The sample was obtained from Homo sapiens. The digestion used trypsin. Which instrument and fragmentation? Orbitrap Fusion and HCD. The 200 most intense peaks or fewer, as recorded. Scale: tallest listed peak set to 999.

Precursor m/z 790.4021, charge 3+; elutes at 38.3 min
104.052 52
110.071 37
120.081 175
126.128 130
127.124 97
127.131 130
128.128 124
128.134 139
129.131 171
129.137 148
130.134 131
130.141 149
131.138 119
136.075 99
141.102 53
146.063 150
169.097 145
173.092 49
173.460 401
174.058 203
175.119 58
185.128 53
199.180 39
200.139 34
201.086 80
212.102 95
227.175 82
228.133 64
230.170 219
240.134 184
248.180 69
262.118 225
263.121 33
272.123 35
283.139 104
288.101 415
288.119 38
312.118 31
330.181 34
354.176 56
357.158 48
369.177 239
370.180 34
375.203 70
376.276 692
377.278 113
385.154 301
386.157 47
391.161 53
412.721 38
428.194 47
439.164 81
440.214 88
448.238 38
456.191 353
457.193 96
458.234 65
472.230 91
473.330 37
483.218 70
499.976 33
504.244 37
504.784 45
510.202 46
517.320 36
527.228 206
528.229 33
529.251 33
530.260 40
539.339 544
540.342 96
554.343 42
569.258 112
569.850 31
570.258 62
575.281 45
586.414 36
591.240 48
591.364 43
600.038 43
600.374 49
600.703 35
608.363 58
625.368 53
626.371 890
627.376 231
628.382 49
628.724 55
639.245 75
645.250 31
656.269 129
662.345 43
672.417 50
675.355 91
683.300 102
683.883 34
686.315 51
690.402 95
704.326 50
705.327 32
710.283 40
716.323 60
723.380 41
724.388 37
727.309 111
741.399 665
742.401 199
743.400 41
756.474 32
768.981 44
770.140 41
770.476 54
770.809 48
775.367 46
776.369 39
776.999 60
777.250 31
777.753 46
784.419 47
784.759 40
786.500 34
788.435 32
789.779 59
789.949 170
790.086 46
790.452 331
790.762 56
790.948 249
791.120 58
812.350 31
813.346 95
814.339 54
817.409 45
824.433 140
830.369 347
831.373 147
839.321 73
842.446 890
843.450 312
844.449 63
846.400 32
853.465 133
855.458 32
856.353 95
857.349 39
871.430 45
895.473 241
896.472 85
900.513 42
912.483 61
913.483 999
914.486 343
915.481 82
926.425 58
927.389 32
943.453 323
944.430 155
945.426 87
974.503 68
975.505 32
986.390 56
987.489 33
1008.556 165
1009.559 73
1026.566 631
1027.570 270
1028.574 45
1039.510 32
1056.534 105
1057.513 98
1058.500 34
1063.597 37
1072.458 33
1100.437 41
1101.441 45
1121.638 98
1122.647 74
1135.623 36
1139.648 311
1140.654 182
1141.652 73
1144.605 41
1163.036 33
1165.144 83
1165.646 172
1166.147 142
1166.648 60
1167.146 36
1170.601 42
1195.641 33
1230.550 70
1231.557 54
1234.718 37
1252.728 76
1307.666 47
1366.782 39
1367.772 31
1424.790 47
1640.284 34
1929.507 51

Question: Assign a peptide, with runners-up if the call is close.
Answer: [+42.0106]-MNPAAEAEFNILLATDSYK[+229.1629]
Assignment confidence: very high, 99%

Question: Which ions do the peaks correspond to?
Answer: 376.28 = y1 +K[+229.1629], 539.34 = y2 +Y, 626.37 = y3 +S, 741.40 = y4 +D, 842.45 = y5 +T, 913.48 = y6 +A, 1026.57 = y7 +L, 1139.65 = y8 +L, 1252.73 = y9 +I, 1366.78 = y10 +N, 174.06 = b1 +[+42.0106]-M, 288.10 = b2 +N, 385.15 = b3 +P, 456.19 = b4 +A, 527.23 = b5 +A, 656.27 = b6 +E, 727.31 = b7 +A, 856.35 = b8 +E, 1230.55 = b11 +FNI, 608.36 = y3-H2O, 824.43 = y5-H2O, 412.72 = y5-H2O²⁺, 895.47 = y6-H2O, 448.24 = y6-H2O²⁺, 1008.56 = y7-H2O, 504.78 = y7-H2O²⁺, 1121.64 = y8-H2O, 1234.72 = y9-H2O, 439.16 = b4-NH3, 510.20 = b5-NH3, 639.25 = b6-NH3, 710.28 = b7-NH3, 839.32 = b8-NH3, 986.39 = b9-NH3, 1100.44 = b10-NH3, 146.06 = a1, 357.16 = a3, 428.19 = a4, 141.10 = internal PA-CO, 169.10 = internal PA, 173.09 = internal AT, 185.13 = internal LA, 199.18 = internal IL-CO, 200.14 = internal NI-CO, 201.09 = internal AE, 212.10 = internal NP, 227.18 = internal IL, 228.13 = internal NI, 240.13 = internal PAA, 262.12 = internal FN, 272.12 = internal AAE, 283.14 = internal NPA, 288.12 = internal ATD, 354.18 = internal NPAA, 369.18 = internal PAAE, 375.20 = internal FNI, 391.16 = internal EFN, 440.21 = internal PAAEA, 504.24 = internal EFNI, 569.26 = internal PAAEAE, 104.05 = Imm-M, 120.08 = Imm-F, 136.08 = Imm-Y, 230.17 = whole tag, 126.13 = reporter, 127.12 = reporter, 127.13 = reporter, 128.13 = reporter, 128.13 = reporter, 129.13 = reporter, 129.14 = reporter, 130.13 = reporter, 130.14 = reporter, 131.14 = reporter, 263.12 = internal FN isotope, 370.18 = internal PAAE isotope, 377.28 = y1 isotope, 386.16 = b3 isotope, 457.19 = b4 isotope, 528.23 = b5 isotope, 540.34 = y2 isotope, 570.26 = internal PAAEAE isotope, 627.38 = y3 isotope, 628.38 = y3 2nd isotope, 742.40 = y4 isotope, 743.40 = y4 2nd isotope, 843.45 = y5 isotope, 844.45 = y5 2nd isotope, 857.35 = b8 isotope, 896.47 = y6-H2O isotope, 914.49 = y6 isotope, 1009.56 = y7-H2O isotope, 1027.57 = y7 isotope, 1028.57 = y7 2nd isotope, 1101.44 = b10-NH3 isotope, 1122.65 = y8-H2O isotope, 1140.65 = y8 isotope, 1141.65 = y8 2nd isotope, 1231.56 = b11 isotope